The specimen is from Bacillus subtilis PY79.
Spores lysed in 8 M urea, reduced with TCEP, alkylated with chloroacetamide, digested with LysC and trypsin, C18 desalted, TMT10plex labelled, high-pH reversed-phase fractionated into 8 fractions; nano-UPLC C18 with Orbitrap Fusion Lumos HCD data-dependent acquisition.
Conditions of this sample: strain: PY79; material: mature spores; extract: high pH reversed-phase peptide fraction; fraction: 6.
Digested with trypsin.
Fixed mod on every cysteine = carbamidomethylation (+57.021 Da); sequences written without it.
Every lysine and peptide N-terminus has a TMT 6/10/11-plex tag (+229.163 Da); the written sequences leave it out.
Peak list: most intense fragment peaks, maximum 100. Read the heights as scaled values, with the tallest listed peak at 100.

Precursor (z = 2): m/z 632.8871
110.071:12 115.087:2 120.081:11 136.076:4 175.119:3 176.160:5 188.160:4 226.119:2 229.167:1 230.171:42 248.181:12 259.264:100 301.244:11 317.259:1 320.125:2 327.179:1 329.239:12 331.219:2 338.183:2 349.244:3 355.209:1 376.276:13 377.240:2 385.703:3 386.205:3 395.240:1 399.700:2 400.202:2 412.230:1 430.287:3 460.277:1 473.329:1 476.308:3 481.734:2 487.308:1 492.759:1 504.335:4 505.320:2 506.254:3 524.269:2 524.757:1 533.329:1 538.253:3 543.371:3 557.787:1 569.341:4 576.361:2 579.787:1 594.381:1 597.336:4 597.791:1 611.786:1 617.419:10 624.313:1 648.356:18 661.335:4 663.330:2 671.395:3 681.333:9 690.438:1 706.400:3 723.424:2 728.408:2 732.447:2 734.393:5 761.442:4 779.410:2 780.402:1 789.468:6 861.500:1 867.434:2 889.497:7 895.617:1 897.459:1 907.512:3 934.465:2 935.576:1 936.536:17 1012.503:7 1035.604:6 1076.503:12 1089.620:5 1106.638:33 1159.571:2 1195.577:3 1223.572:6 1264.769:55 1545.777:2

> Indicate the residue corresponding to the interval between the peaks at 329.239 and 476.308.
Taking the difference yields 147.069, in agreement with phenylalanine (F), residue mass 147.068.

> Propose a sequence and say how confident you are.
VFGDLQK
Conf.: almost certain, 99%

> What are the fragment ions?
120.08 (imm F), 230.17 (whole tag), 301.24 (a(1)), 320.13 (FGD internal), 329.24 (b(1)), 376.28 (y(1)), 395.24 (y(5)^2), 476.31 (b(2)), 487.31 (y(2)-NH3), 504.34 (y(2)), 533.33 (b(3)), 617.42 (y(3)), 648.36 (b(4)), 732.45 (y(4)), 761.44 (b(5)), 789.47 (y(5)), 861.50 (a(6)), 889.50 (b(6)), 936.54 (y(6)), 1264.77 (prec)

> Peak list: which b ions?
b1, b2, b3, b4, b5 and b6.

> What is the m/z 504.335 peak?
The peak at m/z 504.335 comes from y(2), that is, the last 2 residues (QK), charge 1+.

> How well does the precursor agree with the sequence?
Calculation gives m/z 632.8869, hence an error of +0.3 ppm.